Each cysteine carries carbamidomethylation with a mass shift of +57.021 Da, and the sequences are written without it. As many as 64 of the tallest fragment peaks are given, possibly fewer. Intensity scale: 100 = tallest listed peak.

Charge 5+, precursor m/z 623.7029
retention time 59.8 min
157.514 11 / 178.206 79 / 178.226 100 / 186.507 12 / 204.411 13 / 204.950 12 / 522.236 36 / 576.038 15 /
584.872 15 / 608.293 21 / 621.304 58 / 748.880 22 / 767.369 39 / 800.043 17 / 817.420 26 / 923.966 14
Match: RSYDVPPPPMEPDHPFYSNISK[+114.0429]DRR (weak, 60%)
Measured neutral mass: 3113.478 Da
Annotation: 522.236 is b4; 621.304 is b5; 748.880 is y11^2; 767.369 is y18^3; 817.420 is y12^2

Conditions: Source organism: Homo sapiens. The sample: strain: HEK293T; material: cells; genotype: mysterin RING finger and RZ finger mutant (H4014N/H4509A) overexpression; extract: K-ε-GG ubiquitin remnant peptide enrichment. Proteolysis: trypsin. Precursors were fragmented using HCD; instrument: Orbitrap Fusion Lumos.